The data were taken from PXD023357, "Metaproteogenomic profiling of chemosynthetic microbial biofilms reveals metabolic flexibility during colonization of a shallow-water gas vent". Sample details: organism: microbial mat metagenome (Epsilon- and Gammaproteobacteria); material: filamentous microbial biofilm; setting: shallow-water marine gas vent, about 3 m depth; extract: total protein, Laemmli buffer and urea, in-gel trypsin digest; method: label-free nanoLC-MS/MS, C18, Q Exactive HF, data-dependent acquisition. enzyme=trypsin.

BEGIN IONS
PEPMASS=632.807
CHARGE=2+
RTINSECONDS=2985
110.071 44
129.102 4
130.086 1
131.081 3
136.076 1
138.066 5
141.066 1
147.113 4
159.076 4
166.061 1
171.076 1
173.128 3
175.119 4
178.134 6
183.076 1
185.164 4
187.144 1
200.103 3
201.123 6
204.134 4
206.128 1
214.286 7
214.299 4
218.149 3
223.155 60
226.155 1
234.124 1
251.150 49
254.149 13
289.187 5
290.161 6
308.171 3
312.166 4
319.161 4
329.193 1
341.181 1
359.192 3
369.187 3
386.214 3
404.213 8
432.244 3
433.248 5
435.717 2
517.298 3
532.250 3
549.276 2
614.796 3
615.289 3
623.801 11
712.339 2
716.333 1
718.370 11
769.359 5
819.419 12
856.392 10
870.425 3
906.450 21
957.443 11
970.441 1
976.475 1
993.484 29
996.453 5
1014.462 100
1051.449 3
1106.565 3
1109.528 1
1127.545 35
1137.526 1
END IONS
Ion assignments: y1 = 175.12 | y3 = 329.19 | y4 = 386.21 | y5 = 549.28 | y6 = 712.34 | y7 = 769.36 | y8 = 856.39 | y9 = 957.44 | y10 = 1014.46 | y11 = 1127.55 | b2 = 251.15 | b3 = 308.17 | b7 = 716.33 | y3-NH3 = 312.17 | y4-NH3 = 369.19 | y5-NH3 = 532.25 | y10-H2O = 996.45 | y11-H2O = 1109.53 | b3-H2O = 290.16 | a2 = 223.16 | parent-H2O²⁺ = 623.80 | int. GT-CO = 131.08 | int. GT-H2O = 141.07 | int. GT = 159.08 | int. LGTS = 359.19 | immonium H = 110.07 | immonium Y = 136.08
Best hit: HLGTSGYYGPGR
Chance of being right: 99%
Calculated mass: 1263.5996 Da; Backbone bonds with an ion: 10 of 11; Measured neutral mass: 1263.599 Da